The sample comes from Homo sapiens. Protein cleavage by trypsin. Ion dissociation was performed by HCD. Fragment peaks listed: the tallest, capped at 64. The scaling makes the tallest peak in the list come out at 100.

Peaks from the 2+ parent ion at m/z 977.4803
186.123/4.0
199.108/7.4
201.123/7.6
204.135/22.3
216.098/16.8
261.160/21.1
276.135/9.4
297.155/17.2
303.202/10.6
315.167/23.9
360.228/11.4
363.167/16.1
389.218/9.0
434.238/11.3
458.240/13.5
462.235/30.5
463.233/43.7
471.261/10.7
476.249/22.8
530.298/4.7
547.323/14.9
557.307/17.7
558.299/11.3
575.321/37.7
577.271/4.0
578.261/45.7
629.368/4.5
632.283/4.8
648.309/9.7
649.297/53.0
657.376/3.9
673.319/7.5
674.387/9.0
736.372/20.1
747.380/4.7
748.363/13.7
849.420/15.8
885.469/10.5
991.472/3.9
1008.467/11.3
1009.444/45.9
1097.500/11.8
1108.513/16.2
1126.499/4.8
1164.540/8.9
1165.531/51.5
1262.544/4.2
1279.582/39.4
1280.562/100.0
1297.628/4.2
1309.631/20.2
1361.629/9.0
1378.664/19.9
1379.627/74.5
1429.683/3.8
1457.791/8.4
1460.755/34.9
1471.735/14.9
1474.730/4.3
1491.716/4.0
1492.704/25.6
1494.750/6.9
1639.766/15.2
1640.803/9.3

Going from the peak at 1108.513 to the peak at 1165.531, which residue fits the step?
It works out to 57.018, which fits glycine (G) (residue mass 57.021).

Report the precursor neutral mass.
M = (m/z − 1.00728) × 2 = 1952.946 Da.

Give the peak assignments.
[(204.135, "y2"), (303.202, "y3"), (463.233, "y4"), (578.261, "y5"), (649.297, "y6"), (748.363, "y7"), (849.420, "y8"), (1009.444, "y9"), (1108.513, "y10"), (1165.531, "y11"), (1280.562, "y12"), (1379.627, "y13"), (1492.704, "y14"), (315.167, "b3"), (462.235, "b4"), (575.321, "b5"), (674.387, "b6"), (1491.716, "b14"), (186.123, "y2-H2O"), (1262.544, "y12-H2O"), (1361.629, "y13-H2O"), (297.155, "b3-H2O"), (557.307, "b5-H2O"), (434.238, "a4"), (547.323, "a5"), (201.123, "internal TV"), (216.098, "internal SQ"), (261.160, "internal FL"), (276.135, "internal QF"), (360.228, "internal FLV"), (363.167, "internal SQF"), (389.218, "internal QFL"), (476.249, "internal SQFL")]

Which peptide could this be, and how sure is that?
VSQFLVDGVC[Carbamidomethyl]TVAN[Deamidated]C[Carbamidomethyl]VGK
Certainty: secure
Lower-ranked matches: none found

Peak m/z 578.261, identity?
The ion at m/z 578.261 is y5, corresponding to the last 5 residues (NCVGK), charge 1+.

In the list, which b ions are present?
b3, b4, b5, b6 and b14.

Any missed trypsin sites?
There are none.